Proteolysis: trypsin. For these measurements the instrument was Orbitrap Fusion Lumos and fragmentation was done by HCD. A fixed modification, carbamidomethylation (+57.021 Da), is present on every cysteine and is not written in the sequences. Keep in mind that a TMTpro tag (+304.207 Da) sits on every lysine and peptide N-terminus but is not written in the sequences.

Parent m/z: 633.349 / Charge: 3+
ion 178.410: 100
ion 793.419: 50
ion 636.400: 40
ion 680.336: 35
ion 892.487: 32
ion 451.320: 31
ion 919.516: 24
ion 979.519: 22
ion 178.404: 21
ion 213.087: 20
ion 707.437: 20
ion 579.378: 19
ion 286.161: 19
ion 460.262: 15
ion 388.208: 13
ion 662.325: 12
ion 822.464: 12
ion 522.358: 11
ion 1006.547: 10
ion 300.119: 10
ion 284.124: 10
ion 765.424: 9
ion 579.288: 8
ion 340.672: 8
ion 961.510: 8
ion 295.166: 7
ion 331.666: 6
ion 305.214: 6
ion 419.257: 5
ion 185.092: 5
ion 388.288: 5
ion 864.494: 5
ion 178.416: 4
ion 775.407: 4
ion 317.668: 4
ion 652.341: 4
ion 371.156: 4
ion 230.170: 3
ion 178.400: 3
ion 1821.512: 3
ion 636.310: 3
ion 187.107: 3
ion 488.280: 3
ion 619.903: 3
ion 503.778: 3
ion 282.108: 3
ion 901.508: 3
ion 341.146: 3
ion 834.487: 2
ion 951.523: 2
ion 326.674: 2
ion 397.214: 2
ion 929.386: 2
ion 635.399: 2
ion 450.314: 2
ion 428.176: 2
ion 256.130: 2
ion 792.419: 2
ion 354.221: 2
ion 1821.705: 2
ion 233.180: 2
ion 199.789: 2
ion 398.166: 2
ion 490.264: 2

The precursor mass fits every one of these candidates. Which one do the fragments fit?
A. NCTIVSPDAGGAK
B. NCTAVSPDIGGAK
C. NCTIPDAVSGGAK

Choice A (NCTIVSPDAGGAK).

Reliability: 0.99
Explained peaks: 451.32 -> y1 | 522.36 -> y2 | 579.38 -> y3 | 636.40 -> y4 | 707.44 -> y5 | 354.22 -> y5++ | 822.46 -> y6 | 919.52 -> y7 | 460.26 -> y7++ | 1006.55 -> y8 | 503.78 -> y8++ | 419.26 -> b1 | 579.29 -> b2 | 680.34 -> b3 | 793.42 -> b4 | 892.49 -> b5 | 979.52 -> b6 | 901.51 -> y7-H2O | 662.33 -> b3-H2O | 775.41 -> b4-H2O | 961.51 -> b6-H2O | 652.34 -> a3 | 765.42 -> a4 | 864.49 -> a5 | 951.52 -> a6 | 185.09 -> internal SP | 187.11 -> internal VS | 213.09 -> internal PD | 282.11 -> internal SPD-H2O | 284.12 -> internal PDA | 300.12 -> internal SPD | 341.15 -> internal PDAG | 371.16 -> internal SPDA | 398.17 -> internal PDAGG | 305.21 -> cleaved tag